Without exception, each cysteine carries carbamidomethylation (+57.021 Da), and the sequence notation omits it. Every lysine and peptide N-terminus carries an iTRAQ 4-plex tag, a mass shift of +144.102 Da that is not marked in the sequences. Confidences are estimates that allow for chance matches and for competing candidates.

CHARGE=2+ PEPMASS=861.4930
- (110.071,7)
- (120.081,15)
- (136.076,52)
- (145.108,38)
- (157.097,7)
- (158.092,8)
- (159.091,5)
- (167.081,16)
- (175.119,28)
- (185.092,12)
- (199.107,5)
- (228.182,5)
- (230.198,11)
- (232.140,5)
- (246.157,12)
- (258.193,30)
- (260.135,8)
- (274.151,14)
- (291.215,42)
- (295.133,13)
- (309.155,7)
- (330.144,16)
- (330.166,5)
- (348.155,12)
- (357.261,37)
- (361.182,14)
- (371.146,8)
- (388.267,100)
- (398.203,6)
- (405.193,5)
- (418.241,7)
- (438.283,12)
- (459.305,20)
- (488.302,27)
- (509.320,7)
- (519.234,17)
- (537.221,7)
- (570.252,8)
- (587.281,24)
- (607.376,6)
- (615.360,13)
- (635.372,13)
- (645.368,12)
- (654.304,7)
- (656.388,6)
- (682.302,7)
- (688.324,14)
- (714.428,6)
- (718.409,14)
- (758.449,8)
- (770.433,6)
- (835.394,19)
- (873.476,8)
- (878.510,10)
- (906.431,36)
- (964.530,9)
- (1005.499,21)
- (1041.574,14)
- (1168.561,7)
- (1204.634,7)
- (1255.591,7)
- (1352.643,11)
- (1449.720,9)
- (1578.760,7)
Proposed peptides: {"IVMFTIDIGEAPK": "very strong"}
Chemical formula: C74[13C]6H132N16[15N]2O21S
Error: +2.2 ppm
Cleavages seen: 10 of 12
Protein match: Transmembrane emp24 domain-containing protein 2 (Tmed2, Q9R0Q3)
Position in protein: 105-117
Residues the ladder does not order: T5-I6, G9-E10
Explained peaks:
immonium F 120.081
intact tag 145.108
a1 230.198
b1 258.193
y1 291.215
internal-TID 330.166
b2 357.261
y2 388.267
y3 459.305
b3 488.302
a4 607.376
b4 635.372
y5 645.368
b5-H2O 718.409
y6 758.449
y7 873.476
b7 964.530

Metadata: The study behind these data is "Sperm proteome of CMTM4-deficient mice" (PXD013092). The analysed material came from Mus musculus. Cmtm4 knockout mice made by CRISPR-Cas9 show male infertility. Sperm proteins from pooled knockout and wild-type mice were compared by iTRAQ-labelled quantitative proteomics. The sample: material: sperm; itraq mix: Cmtm4 knockout and wild type. The proteins underwent trypsin digestion. Run on Q Exactive.